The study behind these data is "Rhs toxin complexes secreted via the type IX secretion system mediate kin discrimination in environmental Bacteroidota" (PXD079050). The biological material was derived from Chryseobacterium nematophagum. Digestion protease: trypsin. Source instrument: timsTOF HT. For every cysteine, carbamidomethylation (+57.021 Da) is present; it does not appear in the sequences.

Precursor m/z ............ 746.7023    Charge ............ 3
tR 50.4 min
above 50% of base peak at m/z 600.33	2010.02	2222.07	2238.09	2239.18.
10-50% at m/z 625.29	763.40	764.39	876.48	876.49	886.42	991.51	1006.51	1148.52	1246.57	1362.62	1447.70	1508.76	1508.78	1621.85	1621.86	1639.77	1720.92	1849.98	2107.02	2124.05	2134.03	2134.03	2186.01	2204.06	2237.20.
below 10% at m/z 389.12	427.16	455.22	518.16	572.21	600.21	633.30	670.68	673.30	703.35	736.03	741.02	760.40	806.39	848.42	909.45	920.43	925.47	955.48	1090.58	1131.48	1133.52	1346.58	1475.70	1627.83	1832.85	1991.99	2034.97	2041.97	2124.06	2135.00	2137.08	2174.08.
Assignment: NNCEVIRFDVDLYPLENK, 99%
Modifications: only the fixed ones
Molecular formula: C98H152N26O32S
Calculated mass: 2237.0787 Da
Explained intensity: 57%
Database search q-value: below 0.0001
Measured neutral mass: 2237.085 Da
Identified fragments:
  600.33 y5
  2010.02 y16
  2238.09 p
  1362.62 b11
  1720.92 y14
  991.51 y8
  763.40 y6
  1849.98 y15
  1508.78 y12
  876.48 y7
  1148.52 b9
  1621.86 y13
  2124.05 y17
  2107.02 y17-NH3
  886.42 b7
  1447.70 a12
  673.30 b11-NH3^2
  1090.58 y9
  670.68 y16^3
  600.21 b5-NH3
  389.12 b3
  1475.70 b12
  741.02 p-NH3^3
  1991.99 y16-H2O
  518.16 b4
  1131.48 b9-NH3